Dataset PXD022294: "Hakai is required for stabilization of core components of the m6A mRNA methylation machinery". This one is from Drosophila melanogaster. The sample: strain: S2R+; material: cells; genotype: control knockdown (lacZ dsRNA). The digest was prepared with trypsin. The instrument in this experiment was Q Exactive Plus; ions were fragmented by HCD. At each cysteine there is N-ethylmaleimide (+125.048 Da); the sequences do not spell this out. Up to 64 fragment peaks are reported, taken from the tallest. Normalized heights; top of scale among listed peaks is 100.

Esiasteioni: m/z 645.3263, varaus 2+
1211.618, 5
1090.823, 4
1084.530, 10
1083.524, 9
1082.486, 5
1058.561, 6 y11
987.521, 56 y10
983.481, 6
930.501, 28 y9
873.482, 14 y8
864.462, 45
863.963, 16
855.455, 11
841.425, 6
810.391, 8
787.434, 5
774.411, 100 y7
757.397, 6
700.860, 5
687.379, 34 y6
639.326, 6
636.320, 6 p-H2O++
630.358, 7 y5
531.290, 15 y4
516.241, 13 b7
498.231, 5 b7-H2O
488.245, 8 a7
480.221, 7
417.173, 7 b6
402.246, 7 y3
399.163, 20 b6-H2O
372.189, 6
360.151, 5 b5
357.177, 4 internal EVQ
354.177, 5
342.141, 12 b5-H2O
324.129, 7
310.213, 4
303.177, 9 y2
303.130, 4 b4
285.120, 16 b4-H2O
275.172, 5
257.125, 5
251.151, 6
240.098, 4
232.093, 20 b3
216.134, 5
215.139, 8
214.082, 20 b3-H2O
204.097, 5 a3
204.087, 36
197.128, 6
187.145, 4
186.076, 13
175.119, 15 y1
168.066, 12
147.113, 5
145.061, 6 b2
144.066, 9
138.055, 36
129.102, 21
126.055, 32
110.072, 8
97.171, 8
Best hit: SGSAGGVSGVEVQR
Match probability: 99%
Elemental formula: C51H88N18O21
Calculated monoisotopic mass: 1288.6371 Da
Mass error: +0.7 ppm
Share of listed intensity explained: 53%